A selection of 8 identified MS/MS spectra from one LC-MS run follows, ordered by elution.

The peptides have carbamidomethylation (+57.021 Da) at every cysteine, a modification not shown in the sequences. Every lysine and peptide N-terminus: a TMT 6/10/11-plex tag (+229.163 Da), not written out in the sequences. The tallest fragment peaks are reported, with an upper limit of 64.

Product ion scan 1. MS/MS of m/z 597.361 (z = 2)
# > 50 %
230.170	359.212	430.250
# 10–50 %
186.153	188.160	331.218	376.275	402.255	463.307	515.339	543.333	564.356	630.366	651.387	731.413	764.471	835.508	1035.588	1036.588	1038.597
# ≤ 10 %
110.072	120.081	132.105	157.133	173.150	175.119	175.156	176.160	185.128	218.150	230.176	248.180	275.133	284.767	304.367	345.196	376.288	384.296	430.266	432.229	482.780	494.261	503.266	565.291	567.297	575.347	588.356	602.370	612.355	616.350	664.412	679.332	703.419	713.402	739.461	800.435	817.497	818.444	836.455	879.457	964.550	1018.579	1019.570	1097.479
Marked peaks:
* 157.133 = internal AI-CO
* 185.128 = internal AI
* 230.170 = intact tag
* 331.218 = a1
* 359.212 = b1
* 376.275 = y1
* 402.255 = a2
* 430.250 = b2
* 463.307 = y2
* 515.339 = a3
* 543.333 = b3
* 564.356 = y3
* 588.356 = parent-H2O 2+
* 602.370 = a4
* 612.355 = b4-H2O
* 630.366 = b4
* 651.387 = y4
* 703.419 = a5
* 713.402 = b5-H2O
* 731.413 = b5
* 764.471 = y5
* 800.435 = b6-H2O
* 817.497 = y6-H2O
* 818.444 = b6
* 835.508 = y6
Proposed peptide: EAISTSK
Confidence in the match: very high, 99%

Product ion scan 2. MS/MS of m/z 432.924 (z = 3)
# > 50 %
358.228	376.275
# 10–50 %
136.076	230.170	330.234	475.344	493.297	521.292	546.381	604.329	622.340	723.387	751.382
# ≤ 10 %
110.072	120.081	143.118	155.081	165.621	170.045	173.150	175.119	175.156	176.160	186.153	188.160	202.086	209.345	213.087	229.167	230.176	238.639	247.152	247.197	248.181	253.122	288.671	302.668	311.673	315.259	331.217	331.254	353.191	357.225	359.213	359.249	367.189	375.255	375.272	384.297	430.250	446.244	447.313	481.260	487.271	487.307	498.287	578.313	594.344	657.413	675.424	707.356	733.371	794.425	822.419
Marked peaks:
* 136.076 = imm. Y
* 230.170 = intact tag
* 330.234 = a1
* 358.228 = b1
* 359.249 = y1-NH3
* 376.275 = y1
* 475.344 = y2
* 493.297 = a2
* 521.292 = b2
* 546.381 = y3
* 594.344 = a3
* 604.329 = b3-H2O
* 622.340 = b3
* 657.413 = y4-H2O
* 675.424 = y4
* 723.387 = a4
* 733.371 = b4-H2O
* 751.382 = b4
* 794.425 = a5
* 822.419 = b5
Proposed peptide: QYTEAVK
Confidence in the match: very high, 99%

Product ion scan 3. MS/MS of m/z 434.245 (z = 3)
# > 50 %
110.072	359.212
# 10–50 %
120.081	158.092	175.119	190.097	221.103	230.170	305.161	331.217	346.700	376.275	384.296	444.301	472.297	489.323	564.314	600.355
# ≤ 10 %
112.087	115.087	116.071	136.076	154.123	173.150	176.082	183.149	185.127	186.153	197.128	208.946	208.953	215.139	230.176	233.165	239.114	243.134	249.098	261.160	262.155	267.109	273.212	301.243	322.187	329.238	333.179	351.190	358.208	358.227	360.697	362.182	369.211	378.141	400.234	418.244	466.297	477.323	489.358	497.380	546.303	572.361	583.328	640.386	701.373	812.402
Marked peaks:
* 110.072 = imm. H
* 112.087 = imm. R-NH3
* 120.081 = imm. F
* 158.092 = y1-NH3
* 175.119 = y1
* 215.139 = internal EL-CO
* 230.170 = intact tag
* 233.165 = internal LF-CO
* 239.114 = internal HE-CO
* 243.134 = internal EL
* 249.098 = internal HE-H2O
* 261.160 = internal LF
* 267.109 = internal HE
* 305.161 = y2-NH3
* 322.187 = y2
* 331.217 = a1
* 351.190 = y5 2+
* 359.212 = b1
* 360.697 = b4-NH3 2+
* 369.211 = b4 2+
* 418.244 = y3-NH3
* 444.301 = a2
* 472.297 = b2
* 546.303 = y4-H2O
* 564.314 = y4
* 572.361 = a3
* 583.328 = b3-NH3
* 600.355 = b3
* 701.373 = y5
* 812.402 = y6-NH3
Proposed peptide: ELQHELFR
Confidence in the match: very high, 99%

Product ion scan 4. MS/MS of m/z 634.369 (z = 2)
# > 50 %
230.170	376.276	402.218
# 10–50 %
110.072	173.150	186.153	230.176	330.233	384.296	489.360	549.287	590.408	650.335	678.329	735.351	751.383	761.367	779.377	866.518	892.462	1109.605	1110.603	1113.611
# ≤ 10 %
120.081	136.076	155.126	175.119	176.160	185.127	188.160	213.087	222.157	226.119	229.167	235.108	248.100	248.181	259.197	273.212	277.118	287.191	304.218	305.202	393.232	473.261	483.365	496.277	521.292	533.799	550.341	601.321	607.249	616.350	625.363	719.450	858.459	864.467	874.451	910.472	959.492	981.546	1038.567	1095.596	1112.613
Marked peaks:
* 120.081 = imm. F
* 230.170 = intact tag
* 259.197 = a1
* 277.118 = internal FE
* 287.191 = b1
* 376.276 = y1
* 402.218 = b2
* 489.360 = y2
* 521.292 = a3
* 549.287 = b3
* 590.408 = y3
* 625.363 = parent-H2O 2+
* 650.335 = a4
* 678.329 = b4
* 719.450 = y4
* 751.383 = a5
* 761.367 = b5-H2O
* 779.377 = b5
* 864.467 = a6
* 866.518 = y5
* 874.451 = b6-H2O
* 892.462 = b6
* 981.546 = y6
Proposed peptide: GDFETIK
Confidence in the match: very high, 99%

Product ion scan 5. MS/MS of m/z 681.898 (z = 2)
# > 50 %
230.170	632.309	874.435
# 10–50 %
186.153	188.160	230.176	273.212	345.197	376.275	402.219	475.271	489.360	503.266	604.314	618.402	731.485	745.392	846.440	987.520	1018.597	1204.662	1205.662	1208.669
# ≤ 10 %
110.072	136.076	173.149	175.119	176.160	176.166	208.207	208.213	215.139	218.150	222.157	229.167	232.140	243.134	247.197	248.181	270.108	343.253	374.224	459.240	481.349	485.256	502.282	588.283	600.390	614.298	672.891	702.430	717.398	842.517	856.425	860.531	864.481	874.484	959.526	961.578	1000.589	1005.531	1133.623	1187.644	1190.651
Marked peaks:
* 215.139 = internal EL-CO
* 230.170 = intact tag
* 243.134 = internal EL
* 345.197 = b1
* 374.224 = a2
* 376.275 = y1
* 402.219 = b2
* 475.271 = a3
* 485.256 = b3-H2O
* 489.360 = y2
* 503.266 = b3
* 600.390 = y3-H2O
* 604.314 = a4
* 614.298 = b4-H2O
* 618.402 = y3
* 632.309 = b4
* 672.891 = parent-H2O 2+
* 717.398 = a5
* 731.485 = y4
* 745.392 = b5
* 842.517 = y5-H2O
* 846.440 = a6
* 856.425 = b6-H2O
* 860.531 = y5
* 874.435 = b6
* 959.526 = a7
* 961.578 = y6
* 987.520 = b7
* 1000.589 = y7-H2O
* 1018.597 = y7
Proposed peptide: DGTELELK
Confidence in the match: very high, 99%

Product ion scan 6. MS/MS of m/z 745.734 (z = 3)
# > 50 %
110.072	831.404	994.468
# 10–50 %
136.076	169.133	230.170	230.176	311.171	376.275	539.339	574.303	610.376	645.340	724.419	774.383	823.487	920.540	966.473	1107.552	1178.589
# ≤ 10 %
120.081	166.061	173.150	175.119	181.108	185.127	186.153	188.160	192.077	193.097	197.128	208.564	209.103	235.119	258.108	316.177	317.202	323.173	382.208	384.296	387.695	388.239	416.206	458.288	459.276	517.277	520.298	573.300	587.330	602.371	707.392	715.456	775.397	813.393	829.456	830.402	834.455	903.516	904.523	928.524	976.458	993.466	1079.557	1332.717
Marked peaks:
* 110.072 = imm. H
* 136.076 = imm. Y
* 169.133 = internal PV-CO
* 181.108 = internal AH-CO
* 185.127 = internal LA
* 197.128 = internal PV
* 209.103 = internal AH
* 230.170 = intact tag
* 235.119 = internal HP
* 258.108 = internal AAD
* 311.171 = internal PVN
* 317.202 = b1
* 376.275 = y1
* 382.208 = internal PVNA
* 388.239 = b2
* 459.276 = b3
* 539.339 = y2
* 574.303 = b4
* 610.376 = y3
* 645.340 = b5
* 707.392 = y4-NH3
* 724.419 = y4
* 774.383 = b6
* 813.393 = b7-H2O
* 823.487 = y5
* 831.404 = b7
* 903.516 = y6-NH3
* 920.540 = y6
* 966.473 = a8
* 976.458 = b8-H2O
* 994.468 = b8
* 1079.557 = a9
* 1107.552 = b9
* 1178.589 = b10
Proposed peptide: SAADAEGYLAHPVNAYK
Confidence in the match: very high, 99%

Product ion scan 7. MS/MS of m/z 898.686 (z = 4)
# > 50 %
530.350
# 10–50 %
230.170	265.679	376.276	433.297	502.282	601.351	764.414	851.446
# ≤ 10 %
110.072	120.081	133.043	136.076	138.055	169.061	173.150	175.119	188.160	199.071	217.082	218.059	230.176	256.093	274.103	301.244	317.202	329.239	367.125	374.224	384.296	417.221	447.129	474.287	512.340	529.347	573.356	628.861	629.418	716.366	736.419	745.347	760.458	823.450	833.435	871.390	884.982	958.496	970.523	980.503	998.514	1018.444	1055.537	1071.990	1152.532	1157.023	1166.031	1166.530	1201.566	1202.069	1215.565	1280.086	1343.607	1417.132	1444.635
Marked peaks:
* 120.081 = imm. F
* 133.043 = imm. C(cam)
* 136.076 = imm. Y
* 199.071 = internal DT-H2O
* 217.082 = internal DT
* 218.059 = internal GC
* 230.170 = intact tag
* 256.093 = internal EGS-H2O
* 265.679 = y3 2+
* 274.103 = internal EGS
* 317.202 = b1
* 374.224 = b2
* 376.276 = y1
* 433.297 = y2
* 447.129 = internal GCND
* 474.287 = a3
* 502.282 = b3
* 512.340 = y3-H2O
* 530.350 = y3
* 573.356 = a4
* 601.351 = b4
* 629.418 = y4
* 716.366 = y12-H2O 2+
* 736.419 = a5
* 760.458 = y5
* 764.414 = b5
* 823.450 = a6
* 833.435 = b6-H2O
* 851.446 = b6
* 970.523 = a7
* 980.503 = b7-H2O
* 998.514 = b7
* 1055.537 = b8
* 1071.990 = b18 2+
* 1157.023 = b20-H2O 2+
* 1166.031 = b20 2+
* 1166.530 = b20 2+ isotope
* 1215.565 = b9
* 1280.086 = b22 2+
* 1343.607 = b24-NH3 2+
* 1444.635 = b11
Proposed peptide: SGQVYSFGCNDEGALGRDTSVEGSEMVPGK
Confidence in the match: very high, 99%

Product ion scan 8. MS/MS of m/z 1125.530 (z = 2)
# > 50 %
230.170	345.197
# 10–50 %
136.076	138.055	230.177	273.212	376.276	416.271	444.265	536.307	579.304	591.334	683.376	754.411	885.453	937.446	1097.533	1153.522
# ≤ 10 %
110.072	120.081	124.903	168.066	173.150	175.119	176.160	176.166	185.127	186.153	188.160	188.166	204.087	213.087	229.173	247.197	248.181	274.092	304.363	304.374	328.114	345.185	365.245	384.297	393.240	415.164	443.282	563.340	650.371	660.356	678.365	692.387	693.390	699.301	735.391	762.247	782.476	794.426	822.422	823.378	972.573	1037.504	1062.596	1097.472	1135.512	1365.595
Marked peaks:
* 120.081 = imm. F
* 213.087 = internal DP
* 230.170 = intact tag
* 328.114 = internal DPD
* 345.197 = b1
* 376.276 = y1
* 415.164 = internal PDMA
* 416.271 = a2
* 444.265 = b2
* 536.307 = y2
* 563.340 = a3
* 591.334 = b3
* 650.371 = a4
* 660.356 = b4-H2O
* 678.365 = b4
* 683.376 = y3
* 735.391 = b5
* 754.411 = y4
* 794.426 = a6
* 822.422 = b6
* 885.453 = y5
* 937.446 = b7
* 1097.533 = y7
* 1135.512 = b9-H2O
* 1153.522 = b9
* 1365.595 = b11
Proposed peptide: DVFSGSDTDPDMAFCK
Confidence in the match: very high, 99%

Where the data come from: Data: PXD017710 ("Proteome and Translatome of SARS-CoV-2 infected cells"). Sample origin: Homo sapiens. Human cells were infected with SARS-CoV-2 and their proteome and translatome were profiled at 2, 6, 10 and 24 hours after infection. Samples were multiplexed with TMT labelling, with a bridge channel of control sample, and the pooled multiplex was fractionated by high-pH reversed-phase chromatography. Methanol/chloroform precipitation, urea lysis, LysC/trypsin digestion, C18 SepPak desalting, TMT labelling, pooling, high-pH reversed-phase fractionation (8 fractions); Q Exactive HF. Conditions of this sample: run type: fraction series; material: cells; fraction: 3. The digest was prepared with trypsin. Instrument: Q Exactive HF, HCD.